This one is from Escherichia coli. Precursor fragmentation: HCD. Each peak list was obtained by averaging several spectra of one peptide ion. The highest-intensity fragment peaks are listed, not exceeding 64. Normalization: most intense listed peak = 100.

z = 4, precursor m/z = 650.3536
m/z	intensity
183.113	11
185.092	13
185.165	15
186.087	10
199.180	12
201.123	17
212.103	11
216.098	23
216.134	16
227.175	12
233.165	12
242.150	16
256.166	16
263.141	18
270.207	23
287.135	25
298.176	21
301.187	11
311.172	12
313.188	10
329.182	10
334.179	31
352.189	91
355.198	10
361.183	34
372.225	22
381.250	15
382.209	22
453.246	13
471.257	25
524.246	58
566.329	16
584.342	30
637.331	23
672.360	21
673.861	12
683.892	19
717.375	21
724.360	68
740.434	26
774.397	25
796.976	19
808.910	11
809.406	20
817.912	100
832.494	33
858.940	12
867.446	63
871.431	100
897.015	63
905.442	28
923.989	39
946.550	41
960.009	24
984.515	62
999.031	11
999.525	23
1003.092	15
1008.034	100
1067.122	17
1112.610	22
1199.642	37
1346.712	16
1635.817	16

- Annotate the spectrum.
  y(3) (361.18), y(4) (524.25), y(5) (637.33), y(6) (724.36), y(7) (871.43), y(8) (984.52), y(9) (1112.61), y(10) (1199.64), y(11) (1346.71), y(11)++ (673.86), y(12)++ (717.38), y(13)++ (774.40), y(14)++ (817.91), y(15)++ (867.45), y(16)++ (923.99), y(18)++ (1008.03), y(18)+++ (672.36), b(3) (256.17), b(6) (471.26), b(7) (584.34), y(2)-NH3 (287.14), y(14)-H2O++ (808.91), y(14)-NH3++ (809.41), y(15)-NH3++ (858.94), y(18)-H2O++ (999.03), y(18)-NH3++ (999.53), b(6)-H2O (453.25), b(7)-H2O (566.33), int(SL-H2O) (183.11), int(SL) (201.12), int(SAG) (216.10), int(SK) (216.13), int(AGL) (242.15), int(SAGL) (329.18), int(LYG) (334.18), int(PALV) (381.25)

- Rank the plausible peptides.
  AIASAGLPALVSNSFSKIFSLYGER
Chance of being right: 0.99
Next best: none close

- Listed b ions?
  b3, b6 and b7.

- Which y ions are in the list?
  y3, y4, y5, y6, y7, y8, y9, y10, y11, y12, y13, y14, y15, y16 and y18.